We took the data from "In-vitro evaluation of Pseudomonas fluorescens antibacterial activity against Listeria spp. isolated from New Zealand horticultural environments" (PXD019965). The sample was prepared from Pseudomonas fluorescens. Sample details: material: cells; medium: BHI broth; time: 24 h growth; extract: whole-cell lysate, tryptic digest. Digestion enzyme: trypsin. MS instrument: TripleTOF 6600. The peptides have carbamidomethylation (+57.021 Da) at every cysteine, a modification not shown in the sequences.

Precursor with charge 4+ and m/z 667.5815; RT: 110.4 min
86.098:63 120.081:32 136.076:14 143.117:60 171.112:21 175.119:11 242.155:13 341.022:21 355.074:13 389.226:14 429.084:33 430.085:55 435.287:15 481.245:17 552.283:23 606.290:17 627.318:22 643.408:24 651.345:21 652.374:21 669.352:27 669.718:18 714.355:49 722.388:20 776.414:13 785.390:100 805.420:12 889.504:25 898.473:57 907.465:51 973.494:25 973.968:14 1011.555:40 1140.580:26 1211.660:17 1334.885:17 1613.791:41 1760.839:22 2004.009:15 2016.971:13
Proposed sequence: GIAFYVAGQFSDAEAELIASSLHDR
Confidence: 99%
Competing matches: none
PTMs: none; Precursor error: -0.3 ppm; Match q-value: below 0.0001; Species: Pseudomonas fluorescens; Precursor neutral mass: 2666.297 Da; Order not shown by the fragments: G1-I2, A3-F4, G8-Q9, S11-E14, S21-D24
Explained peaks: y_1 = 175.119; y_5 = 627.318; y_6 = 714.355; y_7 = 785.390; y_8 = 898.473; y_9 = 1011.555; y_10 = 1140.580; y_11 = 1211.660; y_15 = 1613.791; y_16 = 1760.839; y_19 = 2016.971; b_2 = 171.112; b_4 = 389.226; b_5 = 552.283; b_6 = 651.345; b_7 = 722.388; b_9 = 907.465; a_2 = 143.117; internal AFYV = 481.245; imm(L/I) = 86.098; imm(F) = 120.081; imm(Y) = 136.076